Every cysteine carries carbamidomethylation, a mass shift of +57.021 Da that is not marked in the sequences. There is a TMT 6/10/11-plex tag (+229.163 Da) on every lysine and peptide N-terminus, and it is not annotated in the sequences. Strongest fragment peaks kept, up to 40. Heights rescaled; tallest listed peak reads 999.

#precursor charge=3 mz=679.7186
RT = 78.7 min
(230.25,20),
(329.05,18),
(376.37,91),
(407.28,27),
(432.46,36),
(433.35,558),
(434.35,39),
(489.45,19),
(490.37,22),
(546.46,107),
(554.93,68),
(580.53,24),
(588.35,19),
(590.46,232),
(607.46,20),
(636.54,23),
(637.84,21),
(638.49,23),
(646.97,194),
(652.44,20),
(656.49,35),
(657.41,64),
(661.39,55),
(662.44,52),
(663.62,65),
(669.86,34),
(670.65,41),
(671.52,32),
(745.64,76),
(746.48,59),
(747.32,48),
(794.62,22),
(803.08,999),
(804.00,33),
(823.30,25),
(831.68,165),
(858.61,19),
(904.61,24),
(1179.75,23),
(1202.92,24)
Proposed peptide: TTSSANLGM[+15.9949]ALAQLGK
Probability correct: 90%
Calculated monoisotopic mass: 2036.1342 Da; Precursor error: -0.1 ppm; Bond coverage: 8 of 15; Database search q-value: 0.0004; Source protein: Septum site-determining protein MinD (Synpcc7942_0896, Q31PU3); Protein positions: 17-32
Peaks accounted for:
- y(1), 376.37
- y(2), 433.35
- y(3), 546.46
- y(5), 745.64
- y(6), 858.61
- b(2), 432.46
- b(7), 904.61
- b(9)++, 554.93
- b(10), 1179.75
- b(10)++, 590.46
- b(11)++, 646.97
- b(14)++, 803.08
- b(15)++, 831.68
- y(4)-H2O, 656.49
- y(4)-NH3, 657.41
- y(2) isotope, 434.35

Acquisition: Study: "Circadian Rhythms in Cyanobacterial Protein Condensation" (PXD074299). Source species: Synechococcus elongatus PCC 7942 = FACHB-805. Pellet and supernatant proteins chloroform-methanol extracted, trypsin digested, TMT labelled and fractionated; nano C18 Reprosil column, 180 min ACN gradient, Orbitrap Fusion Lumos DDA top20 HCD. The sample: strain: PCC 7942; time: dusk; extract: insoluble pellet fraction. Proteins were proteolysed with trypsin. The mass spectrometer used was Orbitrap Fusion Lumos, with CID as the fragmentation method. Expect fragment mass errors of up to 0.5 m/z.